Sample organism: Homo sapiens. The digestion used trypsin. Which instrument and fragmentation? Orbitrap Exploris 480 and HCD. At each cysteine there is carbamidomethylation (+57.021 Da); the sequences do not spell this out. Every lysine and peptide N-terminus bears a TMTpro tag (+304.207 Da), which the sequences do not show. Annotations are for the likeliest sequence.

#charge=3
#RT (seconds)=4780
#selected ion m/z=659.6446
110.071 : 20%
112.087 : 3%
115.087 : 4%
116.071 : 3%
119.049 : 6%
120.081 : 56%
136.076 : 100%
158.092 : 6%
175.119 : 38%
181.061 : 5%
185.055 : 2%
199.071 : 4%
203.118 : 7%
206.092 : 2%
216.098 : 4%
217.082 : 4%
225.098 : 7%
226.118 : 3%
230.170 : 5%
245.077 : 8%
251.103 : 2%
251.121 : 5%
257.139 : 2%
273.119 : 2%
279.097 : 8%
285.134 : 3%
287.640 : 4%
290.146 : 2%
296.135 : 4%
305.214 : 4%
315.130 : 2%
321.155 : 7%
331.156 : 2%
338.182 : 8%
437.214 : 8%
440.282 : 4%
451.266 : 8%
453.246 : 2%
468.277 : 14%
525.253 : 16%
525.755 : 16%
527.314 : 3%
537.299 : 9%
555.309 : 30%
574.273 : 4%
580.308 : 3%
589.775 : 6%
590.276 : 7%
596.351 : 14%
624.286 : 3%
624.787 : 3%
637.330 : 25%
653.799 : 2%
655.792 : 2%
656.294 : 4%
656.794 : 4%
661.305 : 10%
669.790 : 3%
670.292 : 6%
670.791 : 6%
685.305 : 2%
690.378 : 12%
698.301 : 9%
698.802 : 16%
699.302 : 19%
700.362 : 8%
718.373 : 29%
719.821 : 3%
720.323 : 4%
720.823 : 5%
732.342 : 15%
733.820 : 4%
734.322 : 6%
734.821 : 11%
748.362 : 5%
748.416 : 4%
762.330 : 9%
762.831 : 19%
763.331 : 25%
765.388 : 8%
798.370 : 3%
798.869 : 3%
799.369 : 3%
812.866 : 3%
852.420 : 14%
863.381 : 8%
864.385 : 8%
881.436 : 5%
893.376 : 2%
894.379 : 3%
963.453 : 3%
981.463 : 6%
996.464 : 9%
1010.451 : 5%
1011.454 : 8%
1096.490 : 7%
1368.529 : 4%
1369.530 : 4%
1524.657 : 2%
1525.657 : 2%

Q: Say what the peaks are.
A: 175.119 = y1, 338.182 = y2, 451.266 = y3, 580.308 = y4, 637.330 = y5, 765.388 = y6, 852.420 = y7, 981.463 = y8, 1096.490 = y9, 468.277 = b1, 555.309 = b2, 718.373 = b3, 881.436 = b4, 996.464 = b5, 158.092 = y1-NH3, 321.155 = y2-NH3, 748.362 = y6-NH3, 963.453 = y8-H2O, 537.299 = b2-H2O, 700.362 = b3-H2O, 440.282 = a1, 527.314 = a2, 690.378 = a3, 199.071 = int. ES-H2O, 216.098 = int. SQ, 217.082 = int. ES, 245.077 = int. DE, 251.103 = int. SY, 273.119 = int. SQG, 279.097 = int. YD, 315.130 = int. QGE, 112.087 = imm R-NH3, 136.076 = imm Y, 305.214 = whole tag

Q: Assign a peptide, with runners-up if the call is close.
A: {"YSYYDESQGEIYR": 0.99}
Apparently also in the isolation window: RECPSDECGAGVFMASHFDR, charge 4, m/z 658.80; its peaks: 290.146 = y2, 437.214 = y3, 574.273 = y4, 661.305 = y5, 732.342 = y6, 863.381 = y7, 1010.451 = y8